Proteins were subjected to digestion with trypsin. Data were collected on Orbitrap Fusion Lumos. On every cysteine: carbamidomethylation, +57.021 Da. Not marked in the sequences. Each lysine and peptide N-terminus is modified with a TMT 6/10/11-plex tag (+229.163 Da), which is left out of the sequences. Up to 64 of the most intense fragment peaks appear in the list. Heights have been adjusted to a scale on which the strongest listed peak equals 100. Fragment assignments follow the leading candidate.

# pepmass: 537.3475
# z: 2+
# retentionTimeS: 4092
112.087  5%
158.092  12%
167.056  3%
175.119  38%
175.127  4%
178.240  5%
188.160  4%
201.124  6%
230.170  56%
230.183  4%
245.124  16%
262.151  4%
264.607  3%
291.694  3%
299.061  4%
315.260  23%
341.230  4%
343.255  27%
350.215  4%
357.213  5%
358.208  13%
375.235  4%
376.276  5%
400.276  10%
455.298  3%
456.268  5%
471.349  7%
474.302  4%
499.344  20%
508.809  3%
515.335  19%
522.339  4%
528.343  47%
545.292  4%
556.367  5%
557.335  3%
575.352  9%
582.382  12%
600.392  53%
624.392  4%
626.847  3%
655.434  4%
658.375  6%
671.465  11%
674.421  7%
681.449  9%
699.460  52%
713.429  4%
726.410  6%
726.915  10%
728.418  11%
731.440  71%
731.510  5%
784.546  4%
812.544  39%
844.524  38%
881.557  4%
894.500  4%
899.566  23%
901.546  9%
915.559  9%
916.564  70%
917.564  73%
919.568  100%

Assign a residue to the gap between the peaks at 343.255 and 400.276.
That is a gap of 57.021, so it matches glycine (G) (residue mass 57.021).

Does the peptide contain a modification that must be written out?
No, there is none to report.

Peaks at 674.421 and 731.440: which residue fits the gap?
The match is glycine (G): gap 57.019, residue mass 57.021.

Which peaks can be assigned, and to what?
175.119 (y1 +R); 262.151 (y2 +S); 375.235 (y3 +L); 474.302 (y4 +V); 575.352 (y5 +T); 674.421 (y6 +V); 731.440 (y7 +G); 343.255 (b1 +L); 400.276 (b2 +G); 499.344 (b3 +V); 600.392 (b4 +T); 699.460 (b5 +V); 812.544 (b6 +L); 158.092 (y1-NH3); 245.124 (y2-NH3); 358.208 (y3-NH3); 557.335 (y5-H2O); 713.429 (y7-H2O); 582.382 (b4-H2O); 681.449 (b5-H2O); 881.557 (b7-H2O); 315.260 (a1); 471.349 (a3); 671.465 (a5); 784.546 (a6); 528.343 (prec-H2O++); 201.124 (internal-VT); 357.213 (internal-GVTV); 112.087 (immonium R-NH3); 230.170 (intact tag)

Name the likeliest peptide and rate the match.
LGVTVLSR
Estimated probability: 0.99